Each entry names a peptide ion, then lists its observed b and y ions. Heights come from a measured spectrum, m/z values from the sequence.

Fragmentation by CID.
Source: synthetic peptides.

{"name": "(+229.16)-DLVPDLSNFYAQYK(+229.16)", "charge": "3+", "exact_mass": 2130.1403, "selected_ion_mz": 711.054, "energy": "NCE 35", "data": [[270.173,2,"y(2)(2+)"],[334.202,1,"y(3)(2+)"],[345.197,2,"b(1)"],[369.721,4,"y(4)(2+)"],[376.276,100,"y(1)"],[451.253,9,"y(5)(2+)"],[458.281,2,"b(2)"],[524.787,14,"y(6)(2+)"],[539.339,73,"y(2)"],[557.350,46,"b(3)"],[581.808,7,"y(7)(2+)"],[625.324,7,"y(8)(2+)"],[654.402,16,"b(4)"],[667.398,57,"y(3)"],[738.435,44,"y(4)"],[739.380,17,"y(10)(2+)"],[769.429,9,"b(5)"],[787.906,9,"y(11)(2+)"],[837.440,9,"y(12)(2+)"],[882.513,16,"b(6)"],[893.982,6,"y(13)(2+)"],[901.498,30,"y(5)"],[969.545,10,"b(7)"],[1048.567,4,"y(6)"],[1083.588,7,"b(8)"],[1230.657,16,"b(9)"],[1249.641,2,"y(8)"],[1393.720,4,"b(10)"],[1464.757,4,"b(11)"]]}

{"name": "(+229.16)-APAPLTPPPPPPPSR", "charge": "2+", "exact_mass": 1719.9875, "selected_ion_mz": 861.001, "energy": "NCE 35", "data": [[301.207,22,"b(1)"],[374.211,2,"y(7)(2+)"],[398.260,4,"b(2)"],[422.737,3,"y(8)(2+)"],[456.257,3,"y(4)"],[469.297,19,"b(3)"],[471.264,11,"y(9)(2+)"],[553.309,7,"y(5)"],[566.350,1,"b(4)"],[626.856,3,"y(12)(2+)"],[650.362,7,"y(6)"],[679.434,19,"b(5)"],[710.901,2,"y(14)(2+)"],[747.415,16,"y(7)"],[780.482,58,"b(6)"],[844.468,15,"y(8)"],[877.534,2,"b(7)"],[941.520,100,"y(9)"],[974.587,1,"b(8)"],[1042.568,16,"y(10)"],[1071.640,2,"b(9)"],[1155.652,2,"y(11)"],[1168.693,1,"b(10)"],[1252.705,25,"y(12)"],[1323.742,2,"y(13)"],[1420.795,42,"y(14)"]]}

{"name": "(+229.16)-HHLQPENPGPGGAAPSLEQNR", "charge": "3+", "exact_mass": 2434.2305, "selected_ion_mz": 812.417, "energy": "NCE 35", "data": [[367.229,3,"b(1)"],[373.219,6,"b(4)(2+)"],[417.220,5,"y(3)"],[421.745,3,"b(5)(2+)"],[457.738,3,"y(8)(2+)"],[486.267,3,"b(6)(2+)"],[504.288,6,"b(2)"],[543.288,21,"b(7)(2+)"],[546.263,5,"y(4)"],[591.815,5,"b(8)(2+)"],[598.805,26,"y(12)(2+)"],[617.372,14,"b(3)"],[620.325,32,"b(9)(2+)"],[627.315,5,"y(13)(2+)"],[659.347,5,"y(5)"],[668.852,3,"b(10)(2+)"],[675.842,100,"y(14)(2+)"],[697.362,15,"b(11)(2+)"],[725.873,11,"b(12)(2+)"],[732.863,12,"y(15)(2+)"],[745.431,61,"b(4)"],[746.379,24,"y(6)"],[761.392,39,"b(13)(2+)"],[796.910,55,"b(14)(2+)"],[797.384,24,"y(16)(2+)"],[843.432,48,"y(7)"],[845.437,24,"b(15)(2+)"],[845.911,32,"y(17)(2+)"],[888.953,3,"b(16)(2+)"],[909.940,3,"y(18)(2+)"],[914.469,21,"y(8)"],[945.495,3,"b(17)(2+)"],[971.526,12,"b(6)"],[985.506,8,"y(9)"],[1010.016,5,"b(18)(2+)"],[1035.012,3,"y(20)(2+)"],[1042.528,9,"y(10)"],[1074.045,3,"b(19)(2+)"],[1085.569,50,"b(7)"],[1099.549,5,"y(11)"],[1131.067,5,"b(20)(2+)"],[1196.602,24,"y(12)"],[1239.643,9,"b(9)"],[1253.623,6,"y(13)"],[1350.676,18,"y(14)"],[1464.719,3,"y(15)"]]}

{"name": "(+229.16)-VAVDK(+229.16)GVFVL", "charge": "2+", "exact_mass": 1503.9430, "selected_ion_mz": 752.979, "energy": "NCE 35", "data": [[329.239,8,"b(1)"],[400.276,7,"b(2)"],[486.318,9,"b(5)(2+)"],[499.344,5,"b(3)"],[514.829,16,"b(6)(2+)"],[564.363,51,"b(7)(2+)"],[614.371,34,"b(4)"],[637.897,100,"b(8)(2+)"],[687.431,91,"b(9)(2+)"],[891.586,28,"y(6)"],[971.629,2,"b(5)"],[1006.613,7,"y(7)"],[1028.651,1,"b(6)"],[1105.682,4,"y(8)"],[1127.719,3,"b(7)"],[1176.719,11,"y(9)"]]}

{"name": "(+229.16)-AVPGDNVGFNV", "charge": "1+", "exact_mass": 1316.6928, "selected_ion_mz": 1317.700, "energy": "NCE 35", "data": [[400.276,14,"b(2)"],[554.350,2,"b(4)"],[649.330,1,"y(6)"],[669.377,71,"b(5)"],[783.420,17,"b(6)"],[882.488,24,"b(7)"],[918.432,100,"y(9)"],[939.510,12,"b(8)"],[1017.500,18,"y(10)"],[1086.578,25,"b(9)"],[1200.621,28,"b(10)"]]}

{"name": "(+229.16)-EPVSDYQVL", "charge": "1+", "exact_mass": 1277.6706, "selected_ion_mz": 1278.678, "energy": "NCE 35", "data": [[359.213,2,"b(1)"],[456.266,2,"b(2)"],[555.334,10,"b(3)"],[642.366,6,"b(4)"],[757.393,69,"b(5)"],[920.456,45,"b(6)"],[1048.515,79,"b(7)"],[1147.583,100,"b(8)"]]}

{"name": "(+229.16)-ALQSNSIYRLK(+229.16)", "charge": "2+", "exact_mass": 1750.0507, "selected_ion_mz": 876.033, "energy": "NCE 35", "data": [[301.207,43,"b(1)"],[376.276,47,"y(1)"],[414.291,52,"b(2)"],[489.360,33,"y(2)"],[504.824,6,"y(6)(2+)"],[542.350,61,"b(3)"],[561.845,2,"y(7)(2+)"],[605.361,5,"y(8)(2+)"],[629.382,22,"b(4)"],[631.856,68,"b(9)(2+)"],[645.461,28,"y(3)"],[669.391,11,"y(9)(2+)"],[688.398,19,"b(10)(2+)"],[725.933,41,"y(10)(2+)"],[743.425,37,"b(5)"],[808.524,52,"y(4)"],[830.457,39,"b(6)"],[921.608,24,"y(5)"],[943.541,26,"b(7)"],[1008.640,34,"y(6)"],[1106.604,33,"b(8)"],[1122.683,40,"y(7)"],[1209.715,100,"y(8)"],[1262.705,35,"b(9)"],[1337.774,70,"y(9)"],[1375.790,29,"b(10)"],[1450.858,63,"y(10)"]]}

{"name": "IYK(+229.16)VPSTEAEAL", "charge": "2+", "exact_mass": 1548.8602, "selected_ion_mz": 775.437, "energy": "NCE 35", "data": [[532.261,1,"y(5)"],[574.332,2,"b(8)(2+)"],[609.850,6,"b(9)(2+)"],[633.309,1,"y(6)"],[634.413,10,"b(3)"],[637.364,2,"y(10)(2+)"],[674.372,36,"b(10)(2+)"],[709.890,100,"b(11)(2+)"],[718.895,5,"y(11)(2+)"],[733.481,40,"b(4)"],[817.394,29,"y(8)"],[916.462,7,"y(9)"],[917.566,5,"b(6)"],[1018.613,3,"b(7)"],[1147.656,4,"b(8)"],[1218.693,3,"b(9)"]]}

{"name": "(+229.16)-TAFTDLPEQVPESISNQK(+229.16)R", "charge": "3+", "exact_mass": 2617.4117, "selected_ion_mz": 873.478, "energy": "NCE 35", "data": [[330.721,2,"y(3)(2+)"],[331.218,3,"b(1)"],[402.255,6,"b(2)"],[431.259,2,"y(5)(2+)"],[487.801,1,"y(6)(2+)"],[531.317,16,"y(7)(2+)"],[532.377,2,"y(2)"],[549.323,8,"b(3)"],[644.365,53,"y(9)(2+)"],[650.371,6,"b(4)"],[660.435,2,"y(3)"],[693.899,7,"y(10)(2+)"],[757.928,18,"y(11)(2+)"],[765.398,100,"b(5)"],[774.478,2,"y(4)"],[861.510,14,"y(5)"],[878.482,41,"b(6)"],[927.518,92,"y(14)(2+)"],[974.594,2,"y(6)"],[975.535,3,"b(7)"],[985.031,8,"y(15)(2+)"],[1035.555,10,"y(16)(2+)"],[1061.626,7,"y(7)"],[1104.578,10,"b(8)"],[1109.089,7,"y(17)(2+)"],[1144.608,8,"y(18)(2+)"],[1190.669,3,"y(8)"],[1222.657,10,"b(18)(2+)"],[1232.636,28,"b(9)"],[1287.722,67,"y(9)"],[1331.704,14,"b(10)"],[1386.790,5,"y(10)"],[1514.849,2,"y(11)"],[1557.800,2,"b(12)"],[1740.944,3,"y(13)"]]}

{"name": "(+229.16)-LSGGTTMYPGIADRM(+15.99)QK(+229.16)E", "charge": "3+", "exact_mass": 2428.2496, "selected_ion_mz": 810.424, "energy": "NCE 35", "data": [[468.760,33,"y(5)(2+)"],[746.425,67,"b(6)"],[877.465,33,"b(7)"],[1040.528,67,"b(8)"],[1044.009,100,"y(17)(2+)"],[1137.581,100,"b(9)"],[1493.751,33,"b(13)"]]}

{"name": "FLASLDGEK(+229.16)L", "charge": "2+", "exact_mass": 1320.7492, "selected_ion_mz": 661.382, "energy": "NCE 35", "data": [[261.160,8,"b(2)"],[332.197,6,"b(3)"],[419.229,5,"b(4)"],[452.271,2,"y(6)(2+)"],[489.360,25,"y(2)"],[495.787,3,"y(7)(2+)"],[531.306,37,"y(8)(2+)"],[532.313,14,"b(5)"],[587.848,12,"y(9)(2+)"],[595.835,100,"b(9)(2+)"],[618.402,19,"y(3)"],[647.340,24,"b(6)"],[675.424,23,"y(4)"],[704.361,3,"b(7)"],[790.451,41,"y(5)"],[833.404,5,"b(8)"],[903.535,10,"y(6)"],[990.567,14,"y(7)"],[1061.604,9,"y(8)"]]}

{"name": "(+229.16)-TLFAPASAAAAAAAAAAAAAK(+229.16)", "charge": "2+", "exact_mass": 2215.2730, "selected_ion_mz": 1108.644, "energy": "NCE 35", "data": [[331.218,6,"b(1)"],[376.276,13,"y(1)"],[444.302,20,"b(2)"],[447.313,11,"y(2)"],[518.350,12,"y(3)"],[589.387,12,"y(4)"],[591.370,45,"b(3)"],[660.424,14,"y(5)"],[662.407,70,"b(4)"],[731.461,17,"y(6)"],[759.460,2,"b(5)"],[802.498,19,"y(7)"],[813.462,1,"y(18)(2+)"],[830.497,10,"b(6)"],[873.536,20,"y(8)"],[917.529,13,"b(7)"],[943.539,3,"y(20)(2+)"],[944.573,21,"y(9)"],[988.567,12,"b(8)"],[1015.610,24,"y(10)"],[1059.604,21,"b(9)"],[1086.647,26,"y(11)"],[1130.641,15,"b(10)"],[1157.684,17,"y(12)"],[1201.678,21,"b(11)"],[1228.721,16,"y(13)"],[1272.715,15,"b(12)"],[1299.758,8,"y(14)"],[1343.752,14,"b(13)"],[1386.790,11,"y(15)"],[1414.789,14,"b(14)"],[1457.827,5,"y(16)"],[1485.826,13,"b(15)"],[1554.880,100,"y(17)"],[1556.863,15,"b(16)"],[1625.917,24,"y(18)"],[1627.901,9,"b(17)"],[1698.938,6,"b(18)"],[1769.975,6,"b(19)"],[1772.986,13,"y(19)"],[1841.012,7,"b(20)"],[1886.070,3,"y(20)"]]}